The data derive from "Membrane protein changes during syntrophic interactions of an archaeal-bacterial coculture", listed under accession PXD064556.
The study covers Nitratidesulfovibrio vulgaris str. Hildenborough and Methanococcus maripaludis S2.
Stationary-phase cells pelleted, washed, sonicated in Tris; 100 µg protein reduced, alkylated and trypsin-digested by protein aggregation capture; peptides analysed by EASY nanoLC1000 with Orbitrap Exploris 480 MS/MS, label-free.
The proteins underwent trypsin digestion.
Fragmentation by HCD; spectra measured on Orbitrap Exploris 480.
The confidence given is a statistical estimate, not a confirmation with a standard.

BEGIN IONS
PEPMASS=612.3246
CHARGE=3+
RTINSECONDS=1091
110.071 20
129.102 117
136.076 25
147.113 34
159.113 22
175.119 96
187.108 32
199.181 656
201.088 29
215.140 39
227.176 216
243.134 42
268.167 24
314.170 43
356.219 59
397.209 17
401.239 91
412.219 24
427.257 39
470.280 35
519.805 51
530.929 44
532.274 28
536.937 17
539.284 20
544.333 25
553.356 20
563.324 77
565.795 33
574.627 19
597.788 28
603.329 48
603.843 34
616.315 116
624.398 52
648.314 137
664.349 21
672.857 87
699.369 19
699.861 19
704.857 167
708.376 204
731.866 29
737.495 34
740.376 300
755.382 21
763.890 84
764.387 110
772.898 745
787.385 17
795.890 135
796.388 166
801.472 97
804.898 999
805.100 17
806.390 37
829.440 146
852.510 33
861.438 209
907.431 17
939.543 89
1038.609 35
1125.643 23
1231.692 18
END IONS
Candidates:
* IIEALTMM[Oxidation]DKENVRR (prob. 80%)
* IIEALTM[Oxidation]MDKENVRR (prob. 20%)
The peaks do not settle the modification site.
Source protein: CBS domain (MMP1252, Q6LXU5); Protein positions: 21-35; Organism: Methanococcus maripaludis; Observed mass: 1833.952 Da
Assignments, taking the likeliest candidate: y1 175.12 | y4 544.33 | y6 801.47 | y6++ 401.24 | y8++ 532.27 | y9++ 597.79 | y10++ 648.31 | y11++ 704.86 | y12++ 740.38 | y13++ 804.90 | y13+++ 536.94 | y14++ 861.44 | y14+++ 574.63 | b2 227.18 | b3 356.22 | b4 427.26 | y9-CH4SO++ 565.80 | y10-CH4SO++ 616.32 | y11-CH4SO++ 672.86 | y12-CH4SO++ 708.38 | y12-NH3++ 731.87 | y13-CH4SO++ 772.90 | y13-H2O++ 795.89 | y13-NH3++ 796.39 | y14-CH4SO++ 829.44 | a2 199.18 | internal EA 201.09 | internal LT 215.14 | internal IE 243.13 | internal IEA 314.17